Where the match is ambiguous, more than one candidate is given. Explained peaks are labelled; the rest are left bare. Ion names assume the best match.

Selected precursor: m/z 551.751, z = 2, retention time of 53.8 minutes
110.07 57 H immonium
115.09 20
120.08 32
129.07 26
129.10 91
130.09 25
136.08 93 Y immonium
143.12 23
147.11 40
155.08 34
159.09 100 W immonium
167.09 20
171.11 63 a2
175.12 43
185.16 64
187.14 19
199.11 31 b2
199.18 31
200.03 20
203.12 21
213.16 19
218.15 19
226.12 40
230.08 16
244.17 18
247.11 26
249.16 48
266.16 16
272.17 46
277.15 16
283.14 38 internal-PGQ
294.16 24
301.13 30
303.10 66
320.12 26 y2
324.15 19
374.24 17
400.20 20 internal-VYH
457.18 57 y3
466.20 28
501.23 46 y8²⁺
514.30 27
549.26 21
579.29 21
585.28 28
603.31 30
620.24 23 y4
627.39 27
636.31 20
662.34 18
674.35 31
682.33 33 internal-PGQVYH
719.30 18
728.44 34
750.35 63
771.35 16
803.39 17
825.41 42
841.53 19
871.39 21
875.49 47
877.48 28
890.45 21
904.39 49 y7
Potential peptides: {"TPGQVYHWD": "99%"}
Elemental formula: C51H67N13O15
Share of listed intensity explained: 30%
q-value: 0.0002
Protein match: 10 kDa heat shock protein, mitochondrial (GEV33_006505, A0A8J6HKD6)
Protein's organism: Tenebrio molitor
Observed mass: 1101.487 Da
Residues whose order the peaks leave open: G3-V5, W8-D9

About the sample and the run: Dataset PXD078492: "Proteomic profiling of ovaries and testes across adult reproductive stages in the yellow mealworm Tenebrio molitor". This one is from Tenebrio molitor. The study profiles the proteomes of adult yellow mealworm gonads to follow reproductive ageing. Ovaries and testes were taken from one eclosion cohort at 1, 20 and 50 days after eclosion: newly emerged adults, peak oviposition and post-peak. Conditions of this sample: material: ovary; time: 1 days post-eclosion. Proteins were subjected to digestion with trypsin. The fragmentation method was HCD, and the measurements were made on Q Exactive HF.